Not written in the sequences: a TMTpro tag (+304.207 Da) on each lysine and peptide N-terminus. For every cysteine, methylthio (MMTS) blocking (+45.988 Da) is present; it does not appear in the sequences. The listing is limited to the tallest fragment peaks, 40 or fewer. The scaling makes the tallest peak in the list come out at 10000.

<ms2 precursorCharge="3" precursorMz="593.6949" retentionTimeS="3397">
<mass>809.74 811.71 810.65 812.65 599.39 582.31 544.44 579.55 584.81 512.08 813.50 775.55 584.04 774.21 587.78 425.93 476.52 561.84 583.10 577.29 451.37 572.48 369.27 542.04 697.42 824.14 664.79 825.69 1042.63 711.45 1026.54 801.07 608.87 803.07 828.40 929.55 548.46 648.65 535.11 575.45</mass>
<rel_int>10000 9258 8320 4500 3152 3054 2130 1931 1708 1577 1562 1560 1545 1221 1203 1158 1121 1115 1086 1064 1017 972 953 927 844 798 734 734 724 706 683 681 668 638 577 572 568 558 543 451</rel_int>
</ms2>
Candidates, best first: {"KLTMDMK": "99%"}
Monoisotopic mass: 1778.0616 Da | Precursor mass error: +0.7 ppm | Share of listed intensity explained: 22% | Bond coverage: 6 of 6 | Taxon: Homo sapiens | Neutral mass: 1778.063 Da
Peak identities: 451.37 y1, 582.31 y2, 697.42 y3, 828.40 y4, 929.55 y5, 1042.63 y6, 369.27 b1(2+), 425.93 b2(2+), 476.52 b3(2+), 542.04 b4(2+), 599.39 b5(2+), 664.79 b6(2+), 587.78 precursor-18(3+)

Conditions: The sample analysed here came from Homo sapiens. The sample: strain: neuroblastoma cell line expressing inducible ALK-BirA*; material: cells; extract: streptavidin pull-down of biotinylated proteins. Proteins were digested with trypsin. Data were collected with CID fragmentation on Orbitrap Fusion Lumos. Fragments were measured at unit resolution, so match them within 0.5 m/z.